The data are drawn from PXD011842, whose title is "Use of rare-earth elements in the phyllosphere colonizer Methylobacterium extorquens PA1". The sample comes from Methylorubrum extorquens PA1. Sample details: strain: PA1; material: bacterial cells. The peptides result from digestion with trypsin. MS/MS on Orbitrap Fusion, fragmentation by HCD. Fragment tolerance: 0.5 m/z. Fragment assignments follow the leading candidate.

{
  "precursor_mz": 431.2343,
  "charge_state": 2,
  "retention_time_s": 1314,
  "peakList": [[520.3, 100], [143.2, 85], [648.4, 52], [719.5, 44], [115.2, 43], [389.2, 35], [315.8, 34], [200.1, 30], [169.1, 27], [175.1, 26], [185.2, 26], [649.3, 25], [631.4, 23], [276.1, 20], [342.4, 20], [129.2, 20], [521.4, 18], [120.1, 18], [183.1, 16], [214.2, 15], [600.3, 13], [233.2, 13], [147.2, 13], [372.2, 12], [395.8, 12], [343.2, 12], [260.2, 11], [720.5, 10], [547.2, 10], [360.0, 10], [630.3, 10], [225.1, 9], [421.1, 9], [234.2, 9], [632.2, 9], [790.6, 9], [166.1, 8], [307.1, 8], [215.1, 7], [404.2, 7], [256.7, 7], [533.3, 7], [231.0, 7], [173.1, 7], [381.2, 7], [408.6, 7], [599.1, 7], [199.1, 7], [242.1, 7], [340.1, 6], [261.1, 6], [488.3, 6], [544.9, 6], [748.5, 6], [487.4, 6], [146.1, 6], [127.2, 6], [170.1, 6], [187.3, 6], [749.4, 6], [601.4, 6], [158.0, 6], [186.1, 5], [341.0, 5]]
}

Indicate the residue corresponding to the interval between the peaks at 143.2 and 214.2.
The two peaks differ by 71.0; this matches alanine (A), residue mass 71.0.

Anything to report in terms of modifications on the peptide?
No modification to report.

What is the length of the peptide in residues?
It has 8 residues.

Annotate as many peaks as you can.
- y1 +R, 175.1
- y2 +T, 276.1
- y3 +L, 389.2
- y4 +M, 520.3
- y5 +Q, 648.4
- y6 +A, 719.5
- y7 +A, 790.6
- y7 2+, 395.8
- b2 +AA, 143.2
- b3 +A, 214.2
- b4 +Q, 342.4
- y5-H2O, 630.3
- y5-NH3, 631.4
- a2, 115.2
- y4 M+1, 521.4
- y5 M+1, 649.3
- y6 M+1, 720.5

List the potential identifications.
AAAQMLTR 0.99

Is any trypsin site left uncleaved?
Count: 0.

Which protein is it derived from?
Ornithine decarboxylase (TK0001_5196, A0A2N9AWR7), residues 686 to 693 (shared; other genes: 1).

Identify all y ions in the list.
y1, y2, y3, y4, y5, y6 and y7.

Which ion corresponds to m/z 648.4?
mz=648.4; ion=y5; description=the last 5 residues (QMLTR), charge 1+